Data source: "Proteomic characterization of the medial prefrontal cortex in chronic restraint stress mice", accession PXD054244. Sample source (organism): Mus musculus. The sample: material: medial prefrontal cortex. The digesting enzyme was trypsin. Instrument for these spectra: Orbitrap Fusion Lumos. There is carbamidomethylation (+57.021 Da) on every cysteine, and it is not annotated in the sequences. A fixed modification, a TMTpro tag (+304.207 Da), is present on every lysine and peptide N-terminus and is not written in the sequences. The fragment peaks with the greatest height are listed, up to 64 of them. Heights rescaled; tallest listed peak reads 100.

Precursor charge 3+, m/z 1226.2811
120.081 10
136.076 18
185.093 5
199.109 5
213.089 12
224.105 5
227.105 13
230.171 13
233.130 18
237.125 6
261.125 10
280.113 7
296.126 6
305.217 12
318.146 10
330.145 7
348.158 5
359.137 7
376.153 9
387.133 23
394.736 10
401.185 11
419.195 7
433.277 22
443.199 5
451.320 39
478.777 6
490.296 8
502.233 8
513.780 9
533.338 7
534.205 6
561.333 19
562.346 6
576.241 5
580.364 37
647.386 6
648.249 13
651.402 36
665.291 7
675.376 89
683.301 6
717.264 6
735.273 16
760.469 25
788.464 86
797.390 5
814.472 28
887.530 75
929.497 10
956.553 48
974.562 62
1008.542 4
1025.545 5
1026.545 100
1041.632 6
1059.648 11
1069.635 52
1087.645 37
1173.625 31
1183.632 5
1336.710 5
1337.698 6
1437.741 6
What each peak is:
120.081,imm. F
136.076,imm. Y
185.093,SP internal
199.109,PE-CO internal
213.089,PD internal
227.105,PE internal
233.130,PY-CO internal
261.125,PY internal
305.217,cleaved tag
318.146,PYG internal
330.145,SPY-H2O internal
348.158,SPY internal
376.153,PDY internal
387.133,PEC internal
419.195,PYGT internal
433.277,b1
451.320,y1
490.296,b2
513.780,y6++
533.338,a3
534.205,PECF internal
561.333,b3
580.364,y2
647.386,a4
648.249,PECFN internal
651.402,y3
675.376,b4
683.301,PYGTTY internal
760.469,a5
788.464,b5
814.472,y4
887.530,b6
929.497,y5
956.553,b7-H2O
974.562,b7
1008.542,y6-H2O
1026.545,y6
1059.648,a8
1069.635,b8-H2O
1087.645,b8
1173.625,y7
1437.741,y9
Match: QGANIVSLPECFNSPYGTTYFPDYAEK
Reliability: 99%
Modifications: only the fixed ones
Mass error: +4.4 ppm
Bonds covered: 16 of 26
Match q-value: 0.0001
Taxon: Mus musculus